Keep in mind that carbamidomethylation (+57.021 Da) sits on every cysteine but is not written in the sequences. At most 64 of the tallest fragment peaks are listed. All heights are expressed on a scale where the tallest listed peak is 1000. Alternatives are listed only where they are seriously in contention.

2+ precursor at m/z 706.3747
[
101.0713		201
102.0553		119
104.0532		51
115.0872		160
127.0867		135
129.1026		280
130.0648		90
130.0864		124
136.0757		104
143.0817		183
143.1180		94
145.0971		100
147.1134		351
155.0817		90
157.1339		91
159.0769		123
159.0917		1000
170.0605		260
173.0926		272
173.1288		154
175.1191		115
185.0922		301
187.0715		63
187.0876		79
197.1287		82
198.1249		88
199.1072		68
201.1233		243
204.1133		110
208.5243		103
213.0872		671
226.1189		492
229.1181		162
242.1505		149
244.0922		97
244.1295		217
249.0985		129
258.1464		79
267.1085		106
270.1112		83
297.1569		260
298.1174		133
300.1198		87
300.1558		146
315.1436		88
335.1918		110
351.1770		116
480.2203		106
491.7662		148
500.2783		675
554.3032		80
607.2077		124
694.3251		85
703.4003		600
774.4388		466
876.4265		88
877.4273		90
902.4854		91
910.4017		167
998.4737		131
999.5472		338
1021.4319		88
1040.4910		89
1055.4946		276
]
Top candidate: LSPDPQAPSLASTK, probability 0.99
Monoisotopic mass: 1410.7355 Da
Explained intensity: 34%
Cleavages seen: 7 of 13
Organism: Felis catus
Neutral mass: 1410.735 Da
Stretches of unproven order: L1-S2, P3-D4, P8-A11, S12-T13
Ions assigned: 500.2783 -> y10++, 703.4003 -> y7, 774.4388 -> y8, 147.1134 -> y1, 999.5472 -> y10, 129.1026 -> y1-H2O, 297.1569 -> int. PQA, 201.1233 -> b2, 101.0713 -> immonium Q, 173.1288 -> a2, 491.7662 -> y10-NH3++, 130.0864 -> y1-NH3, 335.1918 -> y3, 902.4854 -> y9, 300.1198 -> int. SPD

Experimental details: Material from Felis catus was analysed. Sample details: material: brain tissue; health: healthy. The peptides result from digestion with trypsin. Acquisition details: instrument Q Exactive HF, fragmentation HCD.